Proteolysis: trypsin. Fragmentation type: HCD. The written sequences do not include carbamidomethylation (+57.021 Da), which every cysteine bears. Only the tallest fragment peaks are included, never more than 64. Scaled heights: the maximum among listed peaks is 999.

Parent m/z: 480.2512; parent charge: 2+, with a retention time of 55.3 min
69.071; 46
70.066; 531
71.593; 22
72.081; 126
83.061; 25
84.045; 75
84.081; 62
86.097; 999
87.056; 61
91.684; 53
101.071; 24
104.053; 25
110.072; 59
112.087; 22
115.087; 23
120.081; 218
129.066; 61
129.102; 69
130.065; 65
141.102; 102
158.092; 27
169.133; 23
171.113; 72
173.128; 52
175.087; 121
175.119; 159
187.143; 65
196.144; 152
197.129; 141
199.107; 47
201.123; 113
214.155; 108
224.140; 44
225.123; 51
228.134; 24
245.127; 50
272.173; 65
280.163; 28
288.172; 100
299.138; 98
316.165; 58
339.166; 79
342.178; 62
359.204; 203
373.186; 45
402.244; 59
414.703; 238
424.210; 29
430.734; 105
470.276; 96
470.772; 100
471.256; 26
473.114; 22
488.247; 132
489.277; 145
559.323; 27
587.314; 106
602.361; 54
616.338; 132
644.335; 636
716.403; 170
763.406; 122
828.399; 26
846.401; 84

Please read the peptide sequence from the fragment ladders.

Precursor m/z = 480.2512, charge = 2+, neutral mass = 958.488 Da.

From a start of water plus a proton (19.018), the y ions read from the C-terminal end:
y1 175.119: +156.101 = R
y2 272.173: +97.054 = P
y3 359.204: +87.031 = S
y4 488.247: +129.043 = E
y5 587.314: +99.067 = V
MH+ exceeds the last y ion by 372.18, corresponding to a stretch of undetermined residues

Partial sequence: (372.18 Da)VESPR.

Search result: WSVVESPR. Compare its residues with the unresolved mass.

372.18: WSV, 372.180 by calculation
Total: 958.487 Da calculated, 958.488 Da from the precursor.

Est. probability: 0.98
Peak annotations: 175.119: y1; 272.173: y2; 359.204: y3; 488.247: y4; 587.314: y5; 373.186: b3; 158.092: y1-NH3; 342.178: y3-NH3; 70.066: Imm-P; 72.081: Imm-V; 84.045: Imm-E-H2O; 112.087: Imm-R-NH3